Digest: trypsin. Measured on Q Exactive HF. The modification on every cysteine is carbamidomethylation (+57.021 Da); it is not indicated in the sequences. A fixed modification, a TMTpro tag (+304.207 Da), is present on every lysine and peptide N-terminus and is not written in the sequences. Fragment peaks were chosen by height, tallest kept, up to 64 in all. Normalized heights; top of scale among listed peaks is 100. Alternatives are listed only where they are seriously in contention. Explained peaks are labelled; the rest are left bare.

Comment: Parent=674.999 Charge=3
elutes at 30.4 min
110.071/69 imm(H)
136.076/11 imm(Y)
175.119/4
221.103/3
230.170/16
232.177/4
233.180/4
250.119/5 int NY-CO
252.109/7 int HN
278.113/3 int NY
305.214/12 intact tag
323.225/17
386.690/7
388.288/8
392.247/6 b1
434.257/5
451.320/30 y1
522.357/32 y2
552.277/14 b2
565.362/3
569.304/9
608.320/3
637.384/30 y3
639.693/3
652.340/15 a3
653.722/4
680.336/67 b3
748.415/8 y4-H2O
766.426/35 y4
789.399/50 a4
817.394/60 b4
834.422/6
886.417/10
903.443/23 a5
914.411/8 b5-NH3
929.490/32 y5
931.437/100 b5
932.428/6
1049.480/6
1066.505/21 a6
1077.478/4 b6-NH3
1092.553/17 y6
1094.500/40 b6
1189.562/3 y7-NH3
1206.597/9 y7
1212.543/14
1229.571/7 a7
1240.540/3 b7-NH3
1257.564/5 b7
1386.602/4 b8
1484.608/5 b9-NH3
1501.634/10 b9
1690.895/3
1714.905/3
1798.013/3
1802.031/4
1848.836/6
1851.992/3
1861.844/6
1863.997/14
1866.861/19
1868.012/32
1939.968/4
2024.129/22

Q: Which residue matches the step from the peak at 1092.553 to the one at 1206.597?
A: The residue matching the gap of 114.044 is asparagine (N), residue mass 114.043.

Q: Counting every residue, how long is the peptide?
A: It contains 11 residues.

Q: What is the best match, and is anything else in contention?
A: SCQHNYYEDAK - firm

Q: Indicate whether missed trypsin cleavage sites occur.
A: There are none.

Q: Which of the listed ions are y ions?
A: y1, y2, y3, y4, y5, y6 and y7.

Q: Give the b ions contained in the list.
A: b1, b2, b3, b4, b5, b6, b7, b8 and b9.